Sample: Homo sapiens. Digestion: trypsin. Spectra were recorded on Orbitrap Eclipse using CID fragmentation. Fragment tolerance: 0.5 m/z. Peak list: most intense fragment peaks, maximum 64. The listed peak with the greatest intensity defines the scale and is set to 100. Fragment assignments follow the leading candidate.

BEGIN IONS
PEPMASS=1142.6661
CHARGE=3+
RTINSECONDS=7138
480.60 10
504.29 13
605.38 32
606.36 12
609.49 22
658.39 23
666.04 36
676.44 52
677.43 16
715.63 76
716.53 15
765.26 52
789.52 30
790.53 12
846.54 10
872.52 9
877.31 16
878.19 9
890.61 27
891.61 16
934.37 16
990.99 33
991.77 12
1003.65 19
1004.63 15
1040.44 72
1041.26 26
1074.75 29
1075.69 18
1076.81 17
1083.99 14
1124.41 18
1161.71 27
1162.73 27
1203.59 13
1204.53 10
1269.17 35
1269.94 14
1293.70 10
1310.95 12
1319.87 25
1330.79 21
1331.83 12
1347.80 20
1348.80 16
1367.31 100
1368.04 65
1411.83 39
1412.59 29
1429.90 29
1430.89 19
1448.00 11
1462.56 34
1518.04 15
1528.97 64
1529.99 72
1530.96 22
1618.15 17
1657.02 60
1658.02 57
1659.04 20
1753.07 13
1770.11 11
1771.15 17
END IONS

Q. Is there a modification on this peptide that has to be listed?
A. Yes. The peptide carries the following: a TMTpro tag on the N-terminus.

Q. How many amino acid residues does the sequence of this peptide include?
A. The peptide has 30 residues.

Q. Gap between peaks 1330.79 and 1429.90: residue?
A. With a residue mass of 99.07, valine (V) matches the gap of 99.11.

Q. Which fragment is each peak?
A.
504.29	y4
605.38	y5
676.44	y6
789.52	y7
890.61	y8
1003.65	y9
1074.75	y10
1161.71	y11
1347.80	y13
1770.11	y17
1448.00	y27^2
846.54	b6
1330.79	b10
666.04	b10^2
1429.90	b11
715.63	b11^2
1528.97	b12
765.26	b12^2
1657.02	b13
934.37	b15^2
990.99	b16^2
1040.44	b17^2
1083.99	b18^2
1269.17	b22^2
658.39	y6-18
872.52	y8-18
1753.07	y17-17
1124.41	b19-18^2
1411.83	b25^2 or b11-18
606.36	y5 isotope
677.43	y6 isotope
790.53	y7 isotope
891.61	y8 isotope
1004.63	y9 isotope
1075.69	y10 isotope
1331.83	b10 isotope
1348.80	y13 isotope
1430.89	b11 isotope
1529.99	b12 isotope
1658.02	b13 isotope

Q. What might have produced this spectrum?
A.
1) [TMTpro]-GGISNILEELVVQPLLVSVSALTLATETVR (99%)

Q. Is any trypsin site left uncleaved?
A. No missed cleavages.

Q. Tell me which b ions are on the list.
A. b6, b10, b11, b12, b13, b15, b16, b17, b18 and b22.

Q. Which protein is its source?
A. T-complex protein 1 subunit delta (CCT4, P50991), residues 498 to 527.

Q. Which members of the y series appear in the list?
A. y4, y5, y6, y7, y8, y9, y10, y11, y13, y17 and y27.